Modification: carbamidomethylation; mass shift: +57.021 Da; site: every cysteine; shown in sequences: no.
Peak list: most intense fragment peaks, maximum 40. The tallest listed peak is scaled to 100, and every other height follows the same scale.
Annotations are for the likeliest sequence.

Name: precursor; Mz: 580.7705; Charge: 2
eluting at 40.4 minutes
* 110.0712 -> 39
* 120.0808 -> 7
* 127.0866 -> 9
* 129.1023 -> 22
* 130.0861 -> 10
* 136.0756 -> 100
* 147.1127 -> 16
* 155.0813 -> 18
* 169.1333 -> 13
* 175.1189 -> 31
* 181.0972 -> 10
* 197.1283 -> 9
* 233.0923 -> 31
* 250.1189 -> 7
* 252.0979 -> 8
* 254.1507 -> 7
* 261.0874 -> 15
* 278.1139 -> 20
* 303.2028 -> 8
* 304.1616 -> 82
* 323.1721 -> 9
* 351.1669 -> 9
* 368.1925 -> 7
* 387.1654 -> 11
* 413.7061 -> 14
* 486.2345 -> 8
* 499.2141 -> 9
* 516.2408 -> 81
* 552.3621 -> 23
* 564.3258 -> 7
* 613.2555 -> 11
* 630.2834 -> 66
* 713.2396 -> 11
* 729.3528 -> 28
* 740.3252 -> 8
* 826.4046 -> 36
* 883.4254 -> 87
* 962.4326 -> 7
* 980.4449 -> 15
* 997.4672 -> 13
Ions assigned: 127.0866 (int GP-CO), 136.0756 (Imm-Y), 155.0813 (int GP), 169.1333 (int PV-CO), 175.1189 (y1), 197.1283 (int PV), 250.1189 (a2), 254.1507 (int GPV), 261.0874 (b2-NH3), 278.1139 (b2), 304.1616 (y2), 368.1925 (int NGPV), 413.7061 (y7++), 499.2141 (y4-NH3), 516.2408 (y4), 613.2555 (y5-NH3), 630.2834 (y5), 729.3528 (y6), 826.4046 (y7), 883.4254 (y8), 980.4449 (y9-NH3), 997.4672 (y9)
Matches:
* YNGPVNPDER, probability 99%
Theoretical neutral mass: 1159.5258 Da; Backbone bonds with an ion: 8 of 9; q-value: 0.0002; Peptide ends: one end was not made by the enzyme; Order not shown by the fragments: P7-D8

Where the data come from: Proteins were proteolysed with trypsin. The fragmentation method was HCD, and the measurements were made on Orbitrap Exploris 480.